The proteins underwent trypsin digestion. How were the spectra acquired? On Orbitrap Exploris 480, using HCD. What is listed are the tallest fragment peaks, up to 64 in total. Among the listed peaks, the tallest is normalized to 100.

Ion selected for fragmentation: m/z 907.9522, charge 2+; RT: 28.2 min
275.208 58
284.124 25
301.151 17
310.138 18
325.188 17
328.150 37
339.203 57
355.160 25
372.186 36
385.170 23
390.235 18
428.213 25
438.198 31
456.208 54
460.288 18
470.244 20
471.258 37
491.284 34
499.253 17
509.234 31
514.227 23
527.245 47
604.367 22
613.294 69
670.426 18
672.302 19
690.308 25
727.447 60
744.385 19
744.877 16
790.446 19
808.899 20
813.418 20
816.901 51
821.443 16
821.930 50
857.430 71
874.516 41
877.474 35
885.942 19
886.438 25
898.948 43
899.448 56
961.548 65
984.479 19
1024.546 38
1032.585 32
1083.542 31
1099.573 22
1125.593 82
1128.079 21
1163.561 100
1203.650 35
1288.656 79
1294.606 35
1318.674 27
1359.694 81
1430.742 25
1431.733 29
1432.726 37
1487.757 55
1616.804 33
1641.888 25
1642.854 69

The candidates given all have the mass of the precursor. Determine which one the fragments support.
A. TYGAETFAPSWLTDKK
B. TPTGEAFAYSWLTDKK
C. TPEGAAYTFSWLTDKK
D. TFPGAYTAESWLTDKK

Candidate C: TPEGAAYTFSWLTDKK.

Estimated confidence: almost certain
Ions assigned: 275.208 -> y2, 390.235 -> y3, 491.284 -> y4, 604.367 -> y5, 790.446 -> y6, 877.474 -> y7, 1024.546 -> y8, 1125.593 -> y9, 1288.656 -> y10, 1359.694 -> y11, 1430.742 -> y12, 1487.757 -> y13, 744.385 -> y13++, 1616.804 -> y14, 808.899 -> y14++, 857.430 -> y15++, 328.150 -> b3, 385.170 -> b4, 456.208 -> b5, 527.245 -> b6, 690.308 -> b7, 310.138 -> b3-H2O, 438.198 -> b5-H2O, 509.234 -> b6-H2O, 672.302 -> b7-H2O, 428.213 -> a5, 499.253 -> a6, 898.948 -> precursor-H2O++, 899.448 -> precursor-NH3++, 284.124 -> int(PEG), 355.160 -> int(PEGA)